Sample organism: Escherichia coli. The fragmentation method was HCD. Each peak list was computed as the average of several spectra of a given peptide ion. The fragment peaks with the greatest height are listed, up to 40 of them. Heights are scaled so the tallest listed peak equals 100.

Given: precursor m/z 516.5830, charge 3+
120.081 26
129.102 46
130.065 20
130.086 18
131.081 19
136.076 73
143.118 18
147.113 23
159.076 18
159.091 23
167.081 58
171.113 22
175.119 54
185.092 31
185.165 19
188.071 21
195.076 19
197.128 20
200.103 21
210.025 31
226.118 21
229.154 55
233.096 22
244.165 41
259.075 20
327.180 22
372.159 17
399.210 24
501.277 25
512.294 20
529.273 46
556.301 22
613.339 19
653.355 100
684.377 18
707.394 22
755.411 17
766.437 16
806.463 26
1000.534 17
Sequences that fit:
1. EMSAQ(deam)AYLPHMLR: probable
Modifications: deamidation on Q5
Formula: C67H106N18O20S2
Cleavages seen: 5 of 12
Source protein: 3-dehydroquinate synthase (aroB, P07639)
Position in protein: 309-321
Ion assignments:
* 175.119 = y1
* 556.301 = y4
* 653.355 = y5
* 327.180 = y5++
* 766.437 = y6
* 1000.534 = y8
* 233.096 = a2
* 136.076 = immonium Y